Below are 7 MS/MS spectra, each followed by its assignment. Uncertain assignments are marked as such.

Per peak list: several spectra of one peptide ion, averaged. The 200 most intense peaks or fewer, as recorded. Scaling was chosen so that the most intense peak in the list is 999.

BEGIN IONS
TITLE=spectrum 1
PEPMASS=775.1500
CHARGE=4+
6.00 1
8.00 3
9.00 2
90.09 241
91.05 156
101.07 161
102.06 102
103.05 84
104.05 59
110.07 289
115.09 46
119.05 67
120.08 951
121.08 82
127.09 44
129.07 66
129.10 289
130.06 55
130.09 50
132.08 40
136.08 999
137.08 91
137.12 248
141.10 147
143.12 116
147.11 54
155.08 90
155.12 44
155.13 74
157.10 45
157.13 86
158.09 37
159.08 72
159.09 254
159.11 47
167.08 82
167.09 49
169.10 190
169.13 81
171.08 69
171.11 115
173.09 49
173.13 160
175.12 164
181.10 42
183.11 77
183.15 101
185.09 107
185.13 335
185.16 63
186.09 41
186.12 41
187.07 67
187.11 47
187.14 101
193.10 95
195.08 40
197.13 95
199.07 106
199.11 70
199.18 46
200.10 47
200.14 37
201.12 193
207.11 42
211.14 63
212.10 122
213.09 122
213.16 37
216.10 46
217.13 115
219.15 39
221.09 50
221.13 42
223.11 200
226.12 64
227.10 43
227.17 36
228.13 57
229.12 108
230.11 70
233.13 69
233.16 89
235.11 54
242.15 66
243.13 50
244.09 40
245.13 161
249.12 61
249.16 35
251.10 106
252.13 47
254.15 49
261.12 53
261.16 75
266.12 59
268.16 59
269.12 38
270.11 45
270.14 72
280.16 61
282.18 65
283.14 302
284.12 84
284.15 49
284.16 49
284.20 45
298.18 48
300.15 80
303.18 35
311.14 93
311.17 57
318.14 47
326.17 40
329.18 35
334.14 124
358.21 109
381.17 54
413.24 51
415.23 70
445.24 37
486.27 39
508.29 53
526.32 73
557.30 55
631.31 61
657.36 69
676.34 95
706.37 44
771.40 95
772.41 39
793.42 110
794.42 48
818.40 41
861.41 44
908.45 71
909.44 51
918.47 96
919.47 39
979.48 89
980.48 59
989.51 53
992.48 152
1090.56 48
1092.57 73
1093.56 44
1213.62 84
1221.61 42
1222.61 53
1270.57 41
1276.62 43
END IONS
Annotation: [(185.13, "y1 +R[+10.0083]"), (300.15, "y2 +D"), (413.24, "y3 +L"), (526.32, "y4 +L"), (657.36, "y5 +M"), (329.18, "y5 2+"), (771.40, "y6 +N"), (918.47, "y7 +F"), (989.51, "y8 +A"), (1090.56, "y9 +T"), (1276.62, "y11 +GE"), (311.14, "b2 +YF"), (283.14, "a2"), (252.13, "TPA-H2O internal"), (270.14, "TPA internal"), (282.18, "PAL internal"), (358.21, "MLL internal"), (101.07, "imm Q"), (102.06, "imm E"), (104.05, "imm M"), (110.07, "imm H"), (120.08, "imm F"), (136.08, "imm Y"), (121.08, "imm F isotope"), (137.08, "imm Y isotope"), (284.15, "a2 isotope"), (772.41, "y6 isotope"), (919.47, "y7 isotope")]
Assignment: YFTPALTTIHQPK[+8.0142]DSLGETAFNMLLDR[+10.0083] (confidence 90%)
Modifications: a heavy SILAC label on K13 and a heavy SILAC label on R27 | Chemical formula: C127[13C]12H215N29[15N]6O42S | Explained intensity: 33% | Cleavages seen: 11 of 26 | Protein: HTH-type transcriptional repressor PurR (purR, P0ACP7) | Residues whose order the peaks leave open: Y1-F2, T3-L16, G17-E18

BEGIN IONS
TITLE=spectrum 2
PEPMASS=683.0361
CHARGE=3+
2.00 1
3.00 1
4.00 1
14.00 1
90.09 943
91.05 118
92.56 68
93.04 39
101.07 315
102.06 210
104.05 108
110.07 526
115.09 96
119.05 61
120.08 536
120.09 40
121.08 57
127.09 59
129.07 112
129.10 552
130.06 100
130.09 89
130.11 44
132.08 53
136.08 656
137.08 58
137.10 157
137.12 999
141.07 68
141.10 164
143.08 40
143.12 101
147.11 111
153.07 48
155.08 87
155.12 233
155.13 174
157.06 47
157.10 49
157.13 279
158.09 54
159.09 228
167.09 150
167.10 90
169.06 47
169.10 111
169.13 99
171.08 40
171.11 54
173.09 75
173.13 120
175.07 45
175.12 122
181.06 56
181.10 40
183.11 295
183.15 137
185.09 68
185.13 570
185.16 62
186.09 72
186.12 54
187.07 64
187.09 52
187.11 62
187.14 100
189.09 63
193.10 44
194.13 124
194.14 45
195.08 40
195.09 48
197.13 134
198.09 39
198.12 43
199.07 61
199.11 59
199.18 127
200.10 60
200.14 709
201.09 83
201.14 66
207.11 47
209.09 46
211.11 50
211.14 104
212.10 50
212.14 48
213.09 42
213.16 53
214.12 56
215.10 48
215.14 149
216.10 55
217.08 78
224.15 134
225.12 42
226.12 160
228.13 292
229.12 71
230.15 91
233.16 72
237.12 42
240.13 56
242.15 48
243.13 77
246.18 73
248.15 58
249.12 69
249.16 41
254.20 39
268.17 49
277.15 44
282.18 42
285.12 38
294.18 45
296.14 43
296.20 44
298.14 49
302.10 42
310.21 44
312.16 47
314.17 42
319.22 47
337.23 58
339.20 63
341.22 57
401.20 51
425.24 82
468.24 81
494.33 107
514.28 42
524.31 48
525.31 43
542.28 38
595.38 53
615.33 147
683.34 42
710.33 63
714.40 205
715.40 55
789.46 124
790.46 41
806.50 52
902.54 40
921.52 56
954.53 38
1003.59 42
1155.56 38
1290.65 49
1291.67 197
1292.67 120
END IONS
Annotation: [(155.13, "y1 +K[+8.0142]"), (254.20, "y2 +V"), (806.50, "y6"), (921.52, "y7 +D"), (1291.67, "y11"), (228.13, "b2 +NI"), (341.22, "b3 +I"), (137.12, "y1-H2O"), (211.11, "b2-NH3"), (524.31, "b5-NH3"), (200.14, "a2"), (101.07, "imm Q"), (159.09, "imm W"), (201.14, "a2 isotope"), (1292.67, "y11 isotope")]
Assignment: NIILSSQPGTDDR[+10.0083]VTWVK[+8.0142] (confidence 90%)
Modifications: a heavy SILAC label on R13 and a heavy SILAC label on K18 | Chemical formula: C77[13C]12H145N19[15N]6O29 | Explained intensity: 20% | Cleavages seen: 7 of 17 | Protein: Dihydrofolate reductase (folA, P0ABQ4) | Residues whose order the peaks leave open: N1-I2, L4-Q7, P8-D11, R13-W16

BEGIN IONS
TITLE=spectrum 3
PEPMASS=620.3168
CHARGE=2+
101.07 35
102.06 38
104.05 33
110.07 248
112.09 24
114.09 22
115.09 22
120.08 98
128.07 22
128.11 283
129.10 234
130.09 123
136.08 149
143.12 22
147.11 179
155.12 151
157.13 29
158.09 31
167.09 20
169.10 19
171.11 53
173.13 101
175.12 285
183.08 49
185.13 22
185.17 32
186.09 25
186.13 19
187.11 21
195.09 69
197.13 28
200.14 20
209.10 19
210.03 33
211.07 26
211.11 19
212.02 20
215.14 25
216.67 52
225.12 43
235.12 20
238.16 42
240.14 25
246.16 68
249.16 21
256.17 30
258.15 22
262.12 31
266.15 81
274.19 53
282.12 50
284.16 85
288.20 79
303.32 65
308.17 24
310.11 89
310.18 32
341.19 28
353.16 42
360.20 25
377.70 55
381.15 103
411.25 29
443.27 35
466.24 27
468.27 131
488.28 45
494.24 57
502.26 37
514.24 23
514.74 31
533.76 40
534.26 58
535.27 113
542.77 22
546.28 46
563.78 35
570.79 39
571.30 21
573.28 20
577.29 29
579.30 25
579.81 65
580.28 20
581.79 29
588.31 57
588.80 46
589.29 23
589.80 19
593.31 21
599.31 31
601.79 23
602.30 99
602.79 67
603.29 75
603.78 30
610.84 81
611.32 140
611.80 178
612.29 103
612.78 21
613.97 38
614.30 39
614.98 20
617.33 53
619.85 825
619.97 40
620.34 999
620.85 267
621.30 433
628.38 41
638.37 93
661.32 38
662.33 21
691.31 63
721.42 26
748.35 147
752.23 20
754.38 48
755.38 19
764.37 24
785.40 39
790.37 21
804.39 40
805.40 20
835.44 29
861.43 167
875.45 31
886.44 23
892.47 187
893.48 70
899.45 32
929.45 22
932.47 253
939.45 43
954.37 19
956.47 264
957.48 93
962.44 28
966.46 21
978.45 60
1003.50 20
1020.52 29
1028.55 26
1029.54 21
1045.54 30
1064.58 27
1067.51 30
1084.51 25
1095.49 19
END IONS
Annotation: [(175.12, "y1 +R"), (274.19, "y2 +V"), (411.25, "y3 +H"), (468.27, "y4 +G"), (638.37, "y6 +GI"), (785.40, "y7 +M[+15.9949]"), (899.45, "y8 +N"), (956.47, "y9 +G"), (1084.51, "y10 +Q"), (542.77, "y10 2+"), (284.16, "b2 +[+42.0106]-LQ"), (341.19, "b3 +G"), (966.46, "b9"), (158.09, "y1-NH3"), (721.42, "y7-CH4SO"), (835.44, "y8-CH4SO"), (892.47, "y9-CH4SO"), (939.45, "y9-NH3"), (1067.51, "y10-NH3"), (534.26, "y10-NH3 2+"), (266.15, "b2-H2O"), (128.11, "a1"), (256.17, "a2"), (588.31, "p-CH4SO 2+"), (611.32, "p-H2O 2+"), (611.80, "p-NH3 2+"), (308.17, "IGH internal"), (101.07, "imm Q"), (104.05, "imm M"), (110.07, "imm H"), (112.09, "imm R-NH3"), (893.48, "y9-CH4SO isotope"), (957.48, "y9 isotope")]
Assignment: [+42.0106]-LQGNM[+15.9949]GIGHVR (confidence 99%)
Modifications: acetylation on the N-terminus and oxidation on M5 | Chemical formula: C51H86N18O16S | Explained intensity: 26% | Cleavages seen: 9 of 10 | Protein: Amidophosphoribosyltransferase (purF, P0AG16) | Residues whose order the peaks leave open: G6-I7

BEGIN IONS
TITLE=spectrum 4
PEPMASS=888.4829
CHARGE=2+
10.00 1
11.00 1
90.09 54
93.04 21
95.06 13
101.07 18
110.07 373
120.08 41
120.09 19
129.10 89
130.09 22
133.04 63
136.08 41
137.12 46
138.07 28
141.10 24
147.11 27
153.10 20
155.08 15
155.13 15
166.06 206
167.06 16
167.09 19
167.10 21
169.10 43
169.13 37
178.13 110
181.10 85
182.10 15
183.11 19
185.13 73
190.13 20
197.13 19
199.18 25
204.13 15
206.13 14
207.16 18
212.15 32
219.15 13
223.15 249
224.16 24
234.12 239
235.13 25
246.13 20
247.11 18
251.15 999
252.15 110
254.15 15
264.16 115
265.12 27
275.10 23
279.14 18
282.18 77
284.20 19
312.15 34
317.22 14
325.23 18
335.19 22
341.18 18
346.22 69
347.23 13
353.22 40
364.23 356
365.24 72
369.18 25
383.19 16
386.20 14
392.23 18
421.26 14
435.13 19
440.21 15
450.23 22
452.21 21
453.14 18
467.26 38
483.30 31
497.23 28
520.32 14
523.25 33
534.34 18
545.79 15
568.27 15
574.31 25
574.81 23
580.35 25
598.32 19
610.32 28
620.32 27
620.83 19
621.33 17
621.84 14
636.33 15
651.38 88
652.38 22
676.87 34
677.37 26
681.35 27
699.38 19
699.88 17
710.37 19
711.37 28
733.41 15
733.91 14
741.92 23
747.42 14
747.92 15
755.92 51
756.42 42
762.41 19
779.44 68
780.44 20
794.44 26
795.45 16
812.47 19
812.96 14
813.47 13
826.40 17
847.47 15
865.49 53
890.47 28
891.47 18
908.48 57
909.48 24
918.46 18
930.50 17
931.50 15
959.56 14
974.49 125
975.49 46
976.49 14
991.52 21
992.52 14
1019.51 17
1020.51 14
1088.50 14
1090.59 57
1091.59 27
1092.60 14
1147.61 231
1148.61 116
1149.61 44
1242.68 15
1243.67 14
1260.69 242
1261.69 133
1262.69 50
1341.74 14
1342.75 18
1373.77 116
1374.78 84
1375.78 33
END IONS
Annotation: [(251.15, "b2 +LH"), (364.23, "b3 +I"), (534.34, "b5 +LG"), (383.19, "y3-NH3"), (497.23, "y4-NH3"), (610.32, "y5-NH3"), (681.35, "y6-NH3"), (346.22, "b3-H2O"), (223.15, "a2"), (284.20, "ILG internal"), (421.26, "HILG internal"), (101.07, "imm Q"), (110.07, "imm H"), (224.16, "a2 isotope"), (252.15, "b2 isotope"), (347.23, "b3-H2O isotope"), (365.24, "b3 isotope")]
Assignment: LHILGVM[+57.0215]EQAINAPR[+57.0215] (confidence 60%)

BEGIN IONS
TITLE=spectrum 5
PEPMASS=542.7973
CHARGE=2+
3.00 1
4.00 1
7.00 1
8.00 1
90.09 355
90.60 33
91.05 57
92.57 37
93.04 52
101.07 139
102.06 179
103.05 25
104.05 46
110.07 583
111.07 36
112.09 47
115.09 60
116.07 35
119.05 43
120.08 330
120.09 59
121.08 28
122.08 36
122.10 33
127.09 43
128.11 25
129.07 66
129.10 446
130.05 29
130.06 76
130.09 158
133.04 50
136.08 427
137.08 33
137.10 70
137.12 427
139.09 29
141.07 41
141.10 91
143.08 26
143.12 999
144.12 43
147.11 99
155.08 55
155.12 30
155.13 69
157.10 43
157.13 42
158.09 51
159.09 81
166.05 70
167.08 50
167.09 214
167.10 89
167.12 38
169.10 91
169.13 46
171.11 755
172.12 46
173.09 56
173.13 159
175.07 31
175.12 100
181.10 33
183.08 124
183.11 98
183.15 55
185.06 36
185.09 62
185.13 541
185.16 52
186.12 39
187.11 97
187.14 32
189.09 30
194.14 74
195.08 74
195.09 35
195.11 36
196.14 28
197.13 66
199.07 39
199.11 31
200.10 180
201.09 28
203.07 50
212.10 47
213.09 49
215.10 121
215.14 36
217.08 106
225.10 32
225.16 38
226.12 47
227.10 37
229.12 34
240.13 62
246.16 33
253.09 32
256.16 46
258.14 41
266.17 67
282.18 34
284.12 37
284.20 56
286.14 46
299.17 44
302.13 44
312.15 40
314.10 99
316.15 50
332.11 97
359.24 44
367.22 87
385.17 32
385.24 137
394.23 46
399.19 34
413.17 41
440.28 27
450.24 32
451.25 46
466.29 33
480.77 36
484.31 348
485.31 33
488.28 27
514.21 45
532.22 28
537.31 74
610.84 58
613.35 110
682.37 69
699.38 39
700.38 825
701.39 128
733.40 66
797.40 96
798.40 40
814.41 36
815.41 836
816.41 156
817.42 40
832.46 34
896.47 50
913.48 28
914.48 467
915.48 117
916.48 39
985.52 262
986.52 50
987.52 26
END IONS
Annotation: [(185.13, "y1 +R[+10.0083]"), (284.20, "y2 +V"), (385.24, "y3 +T"), (484.31, "y4 +V"), (613.35, "y5 +E"), (700.38, "y6 +S"), (815.41, "y7 +D"), (914.48, "y8 +V"), (985.52, "y9 +A"), (171.11, "b2 +VA"), (167.12, "y1-H2O"), (466.29, "y4-H2O"), (682.37, "y6-H2O"), (797.40, "y7-H2O"), (896.47, "y8-H2O"), (143.12, "a2"), (175.07, "DS-CO internal"), (185.06, "DS-H2O internal"), (187.11, "VD-CO internal"), (189.09, "SE-CO internal"), (199.07, "SE-H2O internal"), (203.07, "DS internal"), (215.10, "VD internal"), (217.08, "SE internal"), (229.12, "EV internal"), (284.12, "VDS-H2O internal"), (286.14, "AVD internal"), (302.13, "VDS internal"), (314.10, "DSE-H2O internal"), (316.15, "SEV internal"), (332.11, "DSE internal"), (102.06, "imm E"), (144.12, "a2 isotope"), (172.12, "b2 isotope"), (485.31, "y4 isotope"), (701.39, "y6 isotope"), (798.40, "y7-H2O isotope"), (816.41, "y7 isotope"), (817.42, "y7 2nd isotope"), (915.48, "y8 isotope"), (916.48, "y8 2nd isotope"), (986.52, "y9 isotope"), (987.52, "y9 2nd isotope")]
Assignment: VAVDSEVTVR[+10.0083] (confidence 99%)
Modifications: a heavy SILAC label on R10 | Chemical formula: C39[13C]6H79N9[15N]4O17 | Explained intensity: 48% | Cleavages seen: 9 of 9 | Protein: Asparagine--tRNA ligase (asnS, P0A8M0) | Residues whose order the peaks leave open: none

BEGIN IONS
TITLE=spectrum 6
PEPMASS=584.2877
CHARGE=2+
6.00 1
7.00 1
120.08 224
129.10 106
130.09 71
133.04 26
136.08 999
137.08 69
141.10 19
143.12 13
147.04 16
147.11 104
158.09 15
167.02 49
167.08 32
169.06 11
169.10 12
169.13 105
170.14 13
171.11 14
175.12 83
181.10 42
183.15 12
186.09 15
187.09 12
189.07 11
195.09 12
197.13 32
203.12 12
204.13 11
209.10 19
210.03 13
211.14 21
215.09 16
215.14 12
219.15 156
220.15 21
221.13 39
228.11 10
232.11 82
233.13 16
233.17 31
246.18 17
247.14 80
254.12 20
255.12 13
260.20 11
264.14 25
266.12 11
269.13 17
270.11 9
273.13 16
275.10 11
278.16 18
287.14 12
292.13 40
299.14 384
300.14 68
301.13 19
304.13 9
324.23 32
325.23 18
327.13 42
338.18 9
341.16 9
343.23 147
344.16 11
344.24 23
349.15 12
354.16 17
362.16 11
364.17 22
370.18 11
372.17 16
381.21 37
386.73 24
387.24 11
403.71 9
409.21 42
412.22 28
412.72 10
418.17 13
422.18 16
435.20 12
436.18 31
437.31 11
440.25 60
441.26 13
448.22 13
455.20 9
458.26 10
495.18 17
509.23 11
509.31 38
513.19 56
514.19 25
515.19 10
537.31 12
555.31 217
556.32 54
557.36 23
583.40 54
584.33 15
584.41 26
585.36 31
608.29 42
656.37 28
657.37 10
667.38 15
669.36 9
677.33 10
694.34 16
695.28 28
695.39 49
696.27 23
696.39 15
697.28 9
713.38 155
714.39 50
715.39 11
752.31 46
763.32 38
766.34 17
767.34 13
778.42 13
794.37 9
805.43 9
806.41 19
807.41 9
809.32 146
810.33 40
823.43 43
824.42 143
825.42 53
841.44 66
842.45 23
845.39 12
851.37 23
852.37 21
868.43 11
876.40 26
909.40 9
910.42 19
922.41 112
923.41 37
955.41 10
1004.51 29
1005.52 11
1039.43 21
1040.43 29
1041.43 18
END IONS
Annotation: [(147.11, "y1 +K"), (246.18, "y2 +V"), (343.23, "y3 +P"), (458.26, "y4 +S[+27.9949]"), (555.31, "y5 +P"), (278.16, "y5 2+"), (656.37, "y6 +T"), (713.38, "y7 +G"), (841.44, "y8 +Q"), (1004.51, "y9 +Y"), (327.13, "b2 +YY"), (455.20, "b3 +Q"), (129.10, "y1-H2O"), (130.09, "y1-NH3"), (325.23, "y3-H2O"), (440.25, "y4-H2O"), (537.31, "y5-H2O"), (823.43, "y8-H2O"), (824.42, "y8-NH3"), (412.22, "y8-H2O 2+"), (495.18, "b4-NH3"), (299.14, "a2"), (158.09, "QG-CO internal"), (169.13, "PV-CO internal"), (186.09, "QG internal"), (197.13, "PV internal"), (264.14, "YQ-CO internal"), (269.13, "QGT-H2O internal"), (287.14, "QGT internal"), (292.13, "YQ internal"), (349.15, "YQG internal"), (409.21, "PS[+27.9949]PV internal"), (136.08, "imm Y"), (137.08, "imm Y isotope"), (170.14, "PV-CO internal isotope"), (300.14, "a2 isotope"), (344.24, "y3 isotope"), (412.72, "y8-H2O 2+ isotope"), (441.26, "y4-H2O isotope"), (556.32, "y5 isotope"), (657.37, "y6 isotope"), (714.39, "y7 isotope"), (715.39, "y7 2nd isotope"), (825.42, "y8-NH3 isotope"), (842.45, "y8 isotope"), (1005.52, "y9 isotope")]
Assignment: YYQGTPS[+27.9949]PVK (confidence 99%)
Modifications: formylation on S7 | Chemical formula: C54H78N12O17 | Explained intensity: 55% | Cleavages seen: 9 of 9 | Protein: Isocitrate dehydrogenase [NADP] (icd, P08200) | Residues whose order the peaks leave open: none

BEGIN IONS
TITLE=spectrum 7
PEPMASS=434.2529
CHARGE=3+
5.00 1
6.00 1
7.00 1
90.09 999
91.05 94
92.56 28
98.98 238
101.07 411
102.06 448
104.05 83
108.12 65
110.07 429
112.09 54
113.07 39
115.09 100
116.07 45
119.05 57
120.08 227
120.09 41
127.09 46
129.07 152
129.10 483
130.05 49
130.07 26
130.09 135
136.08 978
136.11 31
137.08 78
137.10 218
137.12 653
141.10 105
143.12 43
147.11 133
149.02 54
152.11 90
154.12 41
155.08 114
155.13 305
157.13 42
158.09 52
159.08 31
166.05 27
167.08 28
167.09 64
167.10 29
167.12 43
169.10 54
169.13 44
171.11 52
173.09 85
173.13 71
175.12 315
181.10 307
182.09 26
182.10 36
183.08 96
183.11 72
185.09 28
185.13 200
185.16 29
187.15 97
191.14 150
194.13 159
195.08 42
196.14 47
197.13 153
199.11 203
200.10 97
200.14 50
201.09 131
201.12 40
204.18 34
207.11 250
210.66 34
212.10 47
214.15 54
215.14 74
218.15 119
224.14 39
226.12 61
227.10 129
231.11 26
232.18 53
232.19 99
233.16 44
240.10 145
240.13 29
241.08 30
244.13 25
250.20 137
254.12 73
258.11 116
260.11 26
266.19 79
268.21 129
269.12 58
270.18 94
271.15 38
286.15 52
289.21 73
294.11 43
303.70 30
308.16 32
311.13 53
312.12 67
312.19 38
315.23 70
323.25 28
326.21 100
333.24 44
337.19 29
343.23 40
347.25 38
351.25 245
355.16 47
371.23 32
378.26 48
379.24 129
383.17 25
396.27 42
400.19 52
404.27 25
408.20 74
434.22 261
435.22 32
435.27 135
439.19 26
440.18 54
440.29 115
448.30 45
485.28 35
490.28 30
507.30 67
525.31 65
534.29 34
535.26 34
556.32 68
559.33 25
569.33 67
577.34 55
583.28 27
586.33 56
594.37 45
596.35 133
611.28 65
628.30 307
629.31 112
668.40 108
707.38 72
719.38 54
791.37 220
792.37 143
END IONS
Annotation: [(155.13, "y1 +K[+8.0142]"), (268.21, "y2 +I"), (396.27, "y3 +Q"), (525.31, "y4 +E"), (596.35, "y5 +A"), (250.20, "b2 +K[+8.0142]L"), (351.25, "b3 +T"), (448.30, "b4 +P"), (577.34, "b5 +E"), (137.12, "y1-H2O"), (378.26, "y3-H2O"), (379.24, "y3-NH3"), (507.30, "y4-H2O"), (707.38, "y6-NH3"), (232.19, "b2-H2O"), (333.24, "b3-H2O"), (559.33, "b5-H2O"), (323.25, "a3"), (101.07, "imm Q"), (102.06, "imm E")]
Assignment: K[+8.0142]LTPEQAEQIK[+8.0142] (confidence 90%)
Modifications: a heavy SILAC label on K1 and a heavy SILAC label on K11 | Chemical formula: C44[13C]12H97N11[15N]4O19 | Explained intensity: 20% | Cleavages seen: 9 of 10 | Protein: Oxygen-insensitive NAD(P)H nitroreductase (nfsB, P38489) | Residues whose order the peaks leave open: K1-L2

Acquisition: The sample was taken from Escherichia coli. Peptides were fragmented with HCD.